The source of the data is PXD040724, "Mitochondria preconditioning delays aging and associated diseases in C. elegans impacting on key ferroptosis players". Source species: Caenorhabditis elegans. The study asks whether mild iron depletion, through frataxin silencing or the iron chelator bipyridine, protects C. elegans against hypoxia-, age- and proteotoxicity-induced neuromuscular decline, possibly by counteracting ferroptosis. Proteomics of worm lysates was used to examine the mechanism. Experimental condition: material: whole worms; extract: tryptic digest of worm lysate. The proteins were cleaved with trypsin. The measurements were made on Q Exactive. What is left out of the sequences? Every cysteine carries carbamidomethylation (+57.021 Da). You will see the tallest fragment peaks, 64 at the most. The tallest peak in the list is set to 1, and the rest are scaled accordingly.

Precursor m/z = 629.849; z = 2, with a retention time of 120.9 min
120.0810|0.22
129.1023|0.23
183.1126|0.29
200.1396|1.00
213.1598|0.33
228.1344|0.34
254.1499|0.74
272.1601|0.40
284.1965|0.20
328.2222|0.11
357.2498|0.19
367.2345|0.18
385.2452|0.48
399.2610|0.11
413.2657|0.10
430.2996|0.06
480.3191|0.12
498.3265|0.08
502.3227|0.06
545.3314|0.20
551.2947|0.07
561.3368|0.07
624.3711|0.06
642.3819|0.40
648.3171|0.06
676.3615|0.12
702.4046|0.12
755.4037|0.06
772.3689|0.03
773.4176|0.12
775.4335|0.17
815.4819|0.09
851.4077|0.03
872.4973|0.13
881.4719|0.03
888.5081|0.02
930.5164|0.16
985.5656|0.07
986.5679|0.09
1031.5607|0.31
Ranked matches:
  NLTDLAELEIK, 99%
Formula: C55H95N13O20
Calculated mass: 1257.6816 Da
Share of listed intensity explained: 30%
Bond coverage: 5 of 10
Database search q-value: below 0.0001
Protein: PX domain-containing protein (snx-6, D9PTP5)
Taxon: Caenorhabditis elegans
Observed mass: 1257.683 Da
Residues whose order the peaks leave open: N1-L2, A6-E7, L8-K11
Fragment matches:
120.0810|0.22 ?
129.1023|0.23 y1-18
183.1126|0.29 ?
200.1396|1.00 a2
213.1598|0.33 ?
228.1344|0.34 b2
254.1499|0.74 ?
272.1601|0.40 ?
284.1965|0.20 ?
328.2222|0.11 ?
357.2498|0.19 ?
367.2345|0.18 ?
385.2452|0.48 ?
399.2610|0.11 ?
413.2657|0.10 ?
430.2996|0.06 ?
480.3191|0.12 ?
498.3265|0.08 ?
502.3227|0.06 y4
545.3314|0.20 ?
551.2947|0.07 ?
561.3368|0.07 ?
624.3711|0.06 ?
642.3819|0.40 ?
648.3171|0.06 ?
676.3615|0.12 ?
702.4046|0.12 y6
755.4037|0.06 ?
772.3689|0.03 ?
773.4176|0.12 ?
775.4335|0.17 ?
815.4819|0.09 y7
851.4077|0.03 ?
872.4973|0.13 ?
881.4719|0.03 ?
888.5081|0.02 ?
930.5164|0.16 y8
985.5656|0.07 ?
986.5679|0.09 ?
1031.5607|0.31 y9